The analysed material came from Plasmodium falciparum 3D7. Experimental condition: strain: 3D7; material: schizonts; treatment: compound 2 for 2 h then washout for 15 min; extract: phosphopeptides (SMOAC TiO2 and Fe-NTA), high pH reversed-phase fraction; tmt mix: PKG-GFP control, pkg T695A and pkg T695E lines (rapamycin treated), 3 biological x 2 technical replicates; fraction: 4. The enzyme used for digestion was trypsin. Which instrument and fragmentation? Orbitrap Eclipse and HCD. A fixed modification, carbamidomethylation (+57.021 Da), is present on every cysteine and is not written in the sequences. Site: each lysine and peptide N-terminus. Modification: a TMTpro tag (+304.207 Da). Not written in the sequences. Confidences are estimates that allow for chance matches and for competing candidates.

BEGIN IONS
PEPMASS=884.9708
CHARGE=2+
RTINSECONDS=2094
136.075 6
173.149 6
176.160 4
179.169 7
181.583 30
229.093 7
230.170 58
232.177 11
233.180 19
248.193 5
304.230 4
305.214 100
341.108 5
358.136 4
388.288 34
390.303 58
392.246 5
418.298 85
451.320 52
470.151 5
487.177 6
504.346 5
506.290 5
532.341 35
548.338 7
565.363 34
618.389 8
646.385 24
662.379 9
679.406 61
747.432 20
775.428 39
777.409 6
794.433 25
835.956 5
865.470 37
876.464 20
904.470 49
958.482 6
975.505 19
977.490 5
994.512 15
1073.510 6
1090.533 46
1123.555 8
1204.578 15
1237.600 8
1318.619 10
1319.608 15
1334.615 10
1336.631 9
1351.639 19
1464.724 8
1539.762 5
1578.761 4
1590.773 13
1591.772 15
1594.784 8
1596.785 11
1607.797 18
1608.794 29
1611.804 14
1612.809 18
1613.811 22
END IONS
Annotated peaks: cleaved tag (305.214) | b1 (418.298) | y3 (679.406) | a1 (390.303) | y1 (451.320) | b5 (904.470) | b7 (1090.533) | b4 (775.428) | y5 (865.470) | b2 (532.341) | y2 (565.363) | y4 (794.433) | b3 (646.385) | parent-NH3 2+ (876.464) | a4 (747.432) | b6 (975.505) | y9 (1351.639) | b8 (1204.578) | y6 (994.512) | y9-NH3 (1334.615) | b9 (1318.619) | y3-NH3 (662.379) | y7 (1123.555) | a3 (618.389) | y8 (1237.600) | y2-NH3 (548.338) | int NN (229.093) | b7-NH3 (1073.510) | int NNEE (487.177) | y4-NH3 (777.409) | b6-NH3 (958.482) | y6-NH3 (977.490) | a2 (504.346) | int NNE (358.136)
Top candidate: INNEEADNNK
Confidence: secure, 99%
Also possible: none
Calculated mass: 1767.9248 Da
Backbone bonds with an ion: 9 of 9
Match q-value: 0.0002
Source protein: Uncharacterized protein (PF3D7_0706500, C0H4L6)
Observed mass: 1767.927 Da
Order not shown by the fragments: none